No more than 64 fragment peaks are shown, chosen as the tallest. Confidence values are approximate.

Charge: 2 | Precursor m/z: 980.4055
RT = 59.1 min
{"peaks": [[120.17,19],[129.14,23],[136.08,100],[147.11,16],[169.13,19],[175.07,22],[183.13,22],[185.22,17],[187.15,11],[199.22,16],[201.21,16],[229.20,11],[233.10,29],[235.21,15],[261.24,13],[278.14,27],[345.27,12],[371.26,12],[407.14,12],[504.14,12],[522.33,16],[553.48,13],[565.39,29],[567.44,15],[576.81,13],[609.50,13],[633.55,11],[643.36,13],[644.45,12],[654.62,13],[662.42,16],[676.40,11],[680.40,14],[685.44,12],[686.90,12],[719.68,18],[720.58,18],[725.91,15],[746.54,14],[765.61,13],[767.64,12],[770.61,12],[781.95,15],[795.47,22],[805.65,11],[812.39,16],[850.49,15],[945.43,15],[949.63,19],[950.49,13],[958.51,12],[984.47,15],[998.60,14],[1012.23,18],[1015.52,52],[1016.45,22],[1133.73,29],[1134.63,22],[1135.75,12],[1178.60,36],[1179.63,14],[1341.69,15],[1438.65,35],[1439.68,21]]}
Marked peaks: y1 +R at 175.07; y3 +AV at 345.27; y5 +GY at 565.39; y6 +D at 680.40; y7 +D at 795.47; y8 +Y at 958.51; y9 +G at 1015.52; y10 +Y at 1178.60; y11 +Y at 1341.69; y12 +P at 1438.65; b3 +GGY at 278.14; b4 +E at 407.14; b5 +D at 522.33; b8 +PYY at 945.43; b5-H2O at 504.14; b9-H2O at 984.47; y6-H2O or y11-H2O(2+) at 662.42; immonium Y at 136.08; y9 13C at 1016.45; y10 13C at 1179.63; y12 13C at 1439.68
Candidate peptides:
1. GGYEDPYYGYDDGYAVR, high
Modifications: none
Precursor mass error: +0.3 ppm
Cleavages seen: 12 of 16
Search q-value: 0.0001
From protein: Heterogeneous nuclear ribonucleoprotein R (HNRNPR, O43390)
Protein positions: 484-500
Species: Homo sapiens
Observed mass: 1958.796 Da

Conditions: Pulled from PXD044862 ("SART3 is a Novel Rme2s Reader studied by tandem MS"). organism=Homo sapiens. Protease: trypsin. Mass spectrometer: Orbitrap Fusion. Fragmentation method: HCD. The fragment scans are low resolution (about ±0.5 m/z).